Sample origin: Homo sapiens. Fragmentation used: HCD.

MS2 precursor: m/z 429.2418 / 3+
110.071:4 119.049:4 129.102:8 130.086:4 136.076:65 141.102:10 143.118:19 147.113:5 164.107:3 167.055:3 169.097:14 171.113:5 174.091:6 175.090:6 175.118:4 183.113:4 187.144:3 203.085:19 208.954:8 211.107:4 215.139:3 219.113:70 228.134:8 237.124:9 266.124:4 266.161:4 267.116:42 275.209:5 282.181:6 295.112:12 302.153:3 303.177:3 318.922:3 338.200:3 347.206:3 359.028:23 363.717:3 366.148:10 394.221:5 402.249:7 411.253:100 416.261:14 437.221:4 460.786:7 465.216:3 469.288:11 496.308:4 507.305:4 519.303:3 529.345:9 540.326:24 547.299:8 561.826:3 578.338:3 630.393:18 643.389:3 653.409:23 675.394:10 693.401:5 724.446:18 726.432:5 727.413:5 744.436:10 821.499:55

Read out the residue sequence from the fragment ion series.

For precursor m/z 429.2418 and charge 3+: neutral mass 1284.704 Da.

y-ion ladder, read starting at the C-terminus, from H2O plus a proton (19.018):
y1 147.113: +128.095 = K
y2 275.209: +128.096 = K
y4 469.288: +194.079 = possibly G + H
y5 540.326: +71.038 = A
y6 653.409: +113.083 = L/I
y7 724.446: +71.037 = A
y8 821.499: +97.053 = P
Beyond the last y ion, up to the whole peptide (MH+): 464.21 = a gap, not read here

b series, reading in from the N-terminus, initial value a proton (1.007):
b2 295.112: +294.105 = possibly F + M(+15.99), or M + Y
b3 366.148: +71.036 = A
b4 465.216: +99.068 = V

Reading, N- to C-terminus: {294.105}AVPALA{194.079}KK (unresolved stretches are given as masses). L = Leu or Ile.

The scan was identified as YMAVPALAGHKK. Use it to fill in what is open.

The gap of 294.105 is YM, calculated 294.104.
The gap of 194.079 is GH, calculated 194.080.
Total: 1284.701 Da calculated, 1284.704 Da from the precursor.

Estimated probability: 99%
Ions assigned:
  110.071 immonium H
  129.102 y1-H2O
  130.086 y1-NH3
  136.076 immonium Y
  141.102 internal PA-CO
  143.118 internal AV-CO
  147.113 y1
  169.097 internal PA
  171.113 internal AV
  175.090 internal MA-CO
  203.085 internal MA
  266.124 internal AGH
  266.161 internal HK
  267.116 a2
  275.209 y2
  282.181 internal PAL
  295.112 b2
  302.153 internal MAV
  366.148 b3
  394.221 internal AGHK
  411.253 y8^2
  437.221 a4
  460.786 y9^2
  465.216 b4
  469.288 y4
  496.308 y10^2
  540.326 y5
  547.299 internal PALAGH
  561.826 y11^2
  653.409 y6
  724.446 y7
  821.499 y8